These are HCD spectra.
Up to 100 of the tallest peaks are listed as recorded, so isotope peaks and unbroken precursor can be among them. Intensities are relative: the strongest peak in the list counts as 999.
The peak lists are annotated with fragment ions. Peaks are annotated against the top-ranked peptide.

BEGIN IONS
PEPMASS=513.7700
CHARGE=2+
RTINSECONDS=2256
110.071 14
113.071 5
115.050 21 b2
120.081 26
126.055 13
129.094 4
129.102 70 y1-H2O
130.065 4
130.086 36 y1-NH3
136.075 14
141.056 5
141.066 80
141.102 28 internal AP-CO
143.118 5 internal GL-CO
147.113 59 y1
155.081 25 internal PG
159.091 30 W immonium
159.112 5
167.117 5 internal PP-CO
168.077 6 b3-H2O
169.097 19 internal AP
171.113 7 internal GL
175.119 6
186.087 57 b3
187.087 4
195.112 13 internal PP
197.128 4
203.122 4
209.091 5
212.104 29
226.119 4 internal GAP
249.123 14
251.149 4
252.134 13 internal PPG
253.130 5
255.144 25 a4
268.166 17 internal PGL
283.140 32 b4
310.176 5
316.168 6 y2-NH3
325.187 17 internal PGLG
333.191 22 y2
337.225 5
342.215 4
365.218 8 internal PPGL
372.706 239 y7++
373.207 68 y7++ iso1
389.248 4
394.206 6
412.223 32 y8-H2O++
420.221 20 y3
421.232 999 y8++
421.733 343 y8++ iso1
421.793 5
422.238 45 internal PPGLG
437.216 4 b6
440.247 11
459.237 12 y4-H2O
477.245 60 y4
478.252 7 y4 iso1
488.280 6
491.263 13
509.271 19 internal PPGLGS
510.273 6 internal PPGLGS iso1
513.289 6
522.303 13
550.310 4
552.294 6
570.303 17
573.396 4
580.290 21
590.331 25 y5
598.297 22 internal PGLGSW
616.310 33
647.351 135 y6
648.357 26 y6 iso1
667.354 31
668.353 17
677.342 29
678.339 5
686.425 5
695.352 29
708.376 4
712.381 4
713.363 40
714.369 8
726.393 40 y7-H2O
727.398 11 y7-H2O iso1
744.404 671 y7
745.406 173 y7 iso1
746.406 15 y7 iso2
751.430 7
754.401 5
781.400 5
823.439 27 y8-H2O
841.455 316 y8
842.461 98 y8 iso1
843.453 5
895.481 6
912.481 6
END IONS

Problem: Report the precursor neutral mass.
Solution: That works out to 1025.525 Da: (m/z − 1.00728) × 2.

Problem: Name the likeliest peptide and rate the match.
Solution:
* GGAPPGLGSWK [0.99]

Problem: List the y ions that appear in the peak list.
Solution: y1, y2, y3, y4, y5, y6, y7 and y8.

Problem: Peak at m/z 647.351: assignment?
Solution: The ion at m/z 647.351 is y6, corresponding to the last 6 residues (GLGSWK), charge 1+.

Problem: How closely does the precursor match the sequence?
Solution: Theoretical m/z = 513.7720, thus error = -3.9 ppm.